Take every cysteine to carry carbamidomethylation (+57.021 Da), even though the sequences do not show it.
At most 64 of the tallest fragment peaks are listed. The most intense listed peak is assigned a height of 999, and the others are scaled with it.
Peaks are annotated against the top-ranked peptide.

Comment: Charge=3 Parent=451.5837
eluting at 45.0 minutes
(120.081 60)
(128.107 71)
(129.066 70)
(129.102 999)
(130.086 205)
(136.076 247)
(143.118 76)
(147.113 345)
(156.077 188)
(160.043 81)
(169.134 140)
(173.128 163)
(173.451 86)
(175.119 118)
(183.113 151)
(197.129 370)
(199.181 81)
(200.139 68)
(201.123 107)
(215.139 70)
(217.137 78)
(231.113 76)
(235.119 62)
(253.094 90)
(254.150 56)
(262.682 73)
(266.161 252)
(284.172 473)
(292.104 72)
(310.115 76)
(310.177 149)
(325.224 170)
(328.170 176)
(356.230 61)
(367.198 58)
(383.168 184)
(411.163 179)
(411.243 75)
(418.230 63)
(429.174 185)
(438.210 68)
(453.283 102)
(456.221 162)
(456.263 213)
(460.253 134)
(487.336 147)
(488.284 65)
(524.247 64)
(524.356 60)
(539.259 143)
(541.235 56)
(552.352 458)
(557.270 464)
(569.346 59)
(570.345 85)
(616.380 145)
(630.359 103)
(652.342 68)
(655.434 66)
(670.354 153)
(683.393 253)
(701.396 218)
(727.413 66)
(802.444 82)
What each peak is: 147.113 -> y(1) +K, 284.172 -> y(2) +H, 456.221 -> y(4) +GD, 557.270 -> y(5) +T, 670.354 -> y(6) +I, 356.230 -> b(4), 453.283 -> b(5) +P, 552.352 -> b(6) +V, 683.393 -> b(7) +M, 129.102 -> y(1)-H2O, 130.086 -> y(1)-NH3, 266.161 -> y(2)-H2O, 438.210 -> y(4)-H2O, 539.259 -> y(5)-H2O, 652.342 -> y(6)-H2O, 200.139 -> a(3), 524.356 -> a(6), 310.115 -> int. GDH, 325.224 -> int. KPV, 328.170 -> int. PVM, 411.163 -> int. TGDH, 456.263 -> int. KPVM
Candidate: GGIKPVMITGDHK, probability 99%
Modified residues: none
Formula: C59H101N17O17S
Monoisotopic mass: 1351.7282 Da
Precursor error: +0.8 ppm
Explained intensity: 53%
Backbone bonds with an ion: 8 of 12
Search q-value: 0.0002
Protein: Putative calcium-translocating P-type ATPase, PMCA-type (HMPREF0397_0157, D5RAC2)
Position in protein: 526-538
Measured neutral mass: 1351.729 Da

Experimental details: Sample organism: Fusobacterium nucleatum subsp. nucleatum ATCC 23726. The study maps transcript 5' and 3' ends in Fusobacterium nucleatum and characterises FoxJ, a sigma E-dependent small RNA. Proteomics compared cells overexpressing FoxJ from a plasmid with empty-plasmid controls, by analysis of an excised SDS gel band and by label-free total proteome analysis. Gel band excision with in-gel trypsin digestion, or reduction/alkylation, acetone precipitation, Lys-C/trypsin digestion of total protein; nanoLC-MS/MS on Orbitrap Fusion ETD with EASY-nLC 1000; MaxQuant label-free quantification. Sample details: strain: ATCC 23726; material: cells; genome: NZ_CP028109.1. The proteins were cleaved with trypsin. The fragmentation method was HCD, and the measurements were made on Orbitrap Fusion.